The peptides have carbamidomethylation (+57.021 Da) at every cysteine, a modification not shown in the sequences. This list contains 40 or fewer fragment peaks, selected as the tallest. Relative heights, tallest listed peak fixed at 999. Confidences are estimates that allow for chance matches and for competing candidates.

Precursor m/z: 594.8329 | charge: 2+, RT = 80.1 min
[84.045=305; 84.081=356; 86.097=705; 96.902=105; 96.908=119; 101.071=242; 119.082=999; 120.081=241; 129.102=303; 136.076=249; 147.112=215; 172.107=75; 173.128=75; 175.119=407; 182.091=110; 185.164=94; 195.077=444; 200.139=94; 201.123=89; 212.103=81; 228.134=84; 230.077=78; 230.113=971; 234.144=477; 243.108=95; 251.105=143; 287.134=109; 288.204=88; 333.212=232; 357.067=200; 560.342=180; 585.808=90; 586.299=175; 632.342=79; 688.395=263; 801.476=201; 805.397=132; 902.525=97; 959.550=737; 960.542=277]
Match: TQGTLQNIVSK, confident
Modifications: none
Calculated mass: 1187.6510 Da
Mass error: +0.2 ppm
Cleavages seen: 8 of 10
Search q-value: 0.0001
Observed mass: 1187.651 Da
Order not fixed by the main ion series: T1-Q2, N7-I8
Matched peaks:
[84.045=305 <imm. Q-17>; 84.081=356 <imm. K-17>; 86.097=705 <imm. L/I>; 96.902=105 <none>; 96.908=119 <none>; 101.071=242 <imm. Q>; 119.082=999 <none>; 120.081=241 <none>; 129.102=303 <y1-18>; 136.076=249 <none>; 147.112=215 <y1>; 172.107=75 <none>; 173.128=75 <none>; 175.119=407 <none>; 182.091=110 <none>; 185.164=94 <none>; 195.077=444 <none>; 200.139=94 <internal NI-28>; 201.123=89 <none>; 212.103=81 <b2-18>; 228.134=84 <internal NI>; 230.077=78 <none>; 230.113=971 <b2>; 234.144=477 <y2>; 243.108=95 <internal QN>; 251.105=143 <none>; 287.134=109 <b3>; 288.204=88 <none>; 333.212=232 <y3>; 357.067=200 <none>; 560.342=180 <y5>; 585.808=90 <none>; 586.299=175 <none>; 632.342=79 <none>; 688.395=263 <y6>; 801.476=201 <y7>; 805.397=132 <none>; 902.525=97 <y8>; 959.550=737 <y9>; 960.542=277 <none>]

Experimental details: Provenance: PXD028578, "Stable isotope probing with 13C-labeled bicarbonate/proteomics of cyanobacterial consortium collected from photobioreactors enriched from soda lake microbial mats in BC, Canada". Experimental condition: organism: cyanobacterial consortium (Candidatus Phormidium alkaliphilum with heterotrophic bacteria); material: cell pellet; treatment: 13C-bicarbonate (2% 13C); setting: stirred photobioreactor, 16:8 h light:dark. Digestion was done with trypsin. Fragmentation by HCD; spectra measured on Q Exactive.